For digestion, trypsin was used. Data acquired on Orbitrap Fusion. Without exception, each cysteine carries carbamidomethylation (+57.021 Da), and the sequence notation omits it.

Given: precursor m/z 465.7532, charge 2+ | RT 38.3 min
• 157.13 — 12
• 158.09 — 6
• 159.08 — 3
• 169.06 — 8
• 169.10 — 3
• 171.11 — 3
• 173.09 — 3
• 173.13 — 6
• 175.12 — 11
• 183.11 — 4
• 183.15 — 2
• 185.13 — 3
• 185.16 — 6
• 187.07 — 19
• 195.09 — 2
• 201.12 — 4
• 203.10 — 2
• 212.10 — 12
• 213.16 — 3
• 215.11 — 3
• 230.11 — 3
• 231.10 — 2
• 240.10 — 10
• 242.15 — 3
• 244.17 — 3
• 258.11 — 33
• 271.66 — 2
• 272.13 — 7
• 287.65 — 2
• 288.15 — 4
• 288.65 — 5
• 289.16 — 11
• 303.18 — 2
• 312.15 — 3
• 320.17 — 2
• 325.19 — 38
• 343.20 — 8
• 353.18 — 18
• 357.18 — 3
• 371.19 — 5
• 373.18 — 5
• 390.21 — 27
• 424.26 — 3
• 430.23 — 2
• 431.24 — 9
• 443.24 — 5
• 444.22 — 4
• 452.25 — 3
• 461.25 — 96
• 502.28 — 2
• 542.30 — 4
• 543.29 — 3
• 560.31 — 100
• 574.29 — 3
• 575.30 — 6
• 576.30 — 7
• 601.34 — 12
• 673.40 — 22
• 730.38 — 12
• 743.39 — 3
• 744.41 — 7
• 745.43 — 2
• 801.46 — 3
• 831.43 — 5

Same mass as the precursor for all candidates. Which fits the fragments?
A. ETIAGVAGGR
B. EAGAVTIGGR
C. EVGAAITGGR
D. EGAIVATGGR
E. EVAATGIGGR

Pick D, EGAIVATGGR.

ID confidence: 0.99
Marked peaks: 157.13 is AI-28 internal, 158.09 is y1-17, 159.08 is a2, 169.06 is b2-18, 171.11 is VA internal, 173.09 is AT internal, 175.12 is y1, 185.13 is AI internal, 185.16 is IV-28 internal, 187.07 is b2, 213.16 is IV internal, 215.11 is y2-17, 230.11 is a3, 240.10 is b3-18, 242.15 is GAI internal, 258.11 is b3, 271.66 is y6-18(2+), 272.13 is y3-17, 289.16 is y3, 343.20 is a4, 353.18 is b4-18, 371.19 is b4, 373.18 is y4-17, 390.21 is y4, 443.24 is y5-18, 444.22 is y5-17, 452.25 is b5-18, 461.25 is y5, 542.30 is y6-18, 543.29 is y6-17, 560.31 is y6, 673.40 is y7, 801.46 is y9
Likely interfering peptide: VTEGLGAGAR [z=2] - 201.12 is b2, 303.18 is y3, 431.24 is y5, 601.34 is y7, 730.38 is y8, 831.43 is y9